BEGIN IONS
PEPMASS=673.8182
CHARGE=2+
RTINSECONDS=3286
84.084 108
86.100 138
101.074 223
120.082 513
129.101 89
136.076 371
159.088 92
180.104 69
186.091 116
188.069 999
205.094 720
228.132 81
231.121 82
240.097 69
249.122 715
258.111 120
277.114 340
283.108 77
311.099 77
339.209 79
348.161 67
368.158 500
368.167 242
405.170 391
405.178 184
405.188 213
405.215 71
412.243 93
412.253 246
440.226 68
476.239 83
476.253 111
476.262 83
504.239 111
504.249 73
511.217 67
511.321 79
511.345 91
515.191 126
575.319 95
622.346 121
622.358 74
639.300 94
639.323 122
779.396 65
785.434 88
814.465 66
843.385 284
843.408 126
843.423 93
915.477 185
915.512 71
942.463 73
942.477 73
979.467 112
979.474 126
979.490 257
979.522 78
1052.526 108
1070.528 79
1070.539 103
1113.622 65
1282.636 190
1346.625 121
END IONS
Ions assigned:
205.094,y1
249.122,a2
120.082,imm. F
368.158,y2
136.076,imm. Y
277.114,b2
979.490,b8
101.074,imm. Q
405.178,b3
515.191,y3
843.408,y6
476.253,a4
1052.526,y8-H2O
1070.539,y8
504.249,b4
942.477,y7
348.161,internal SLM(ox)
511.217,internal SLM(ox)Y
814.465,b7-H2O
Peptide call: FEQVKSLM(ox)YW
Reliability: highly likely
Also possible: none close
PTMs: oxidation on M8
Formula: C64H91N13O17S
Theoretical neutral mass: 1345.6377 Da
Error: -11.7 ppm
Intensity explained: 44%
Backbone bonds with an ion: 6 of 9
Taxon: Homo sapiens
Precursor neutral mass: 1345.622 Da
Order not fixed by the main ion series: F1-E2, K5-L7

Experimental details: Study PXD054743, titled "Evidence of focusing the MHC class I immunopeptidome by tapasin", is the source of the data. The sample analysed here came from Homo sapiens. The sample: strain: LCL 721.220; material: B-lymphoblast cell line; genotype: HLA-B*44:05 W147A mutant with tapasin; extract: MHC class I immunoaffinity purified peptides, acid eluted; fraction: 3. Note that the peptides were measured with no protease digestion. Spectrometer: TripleTOF 5600.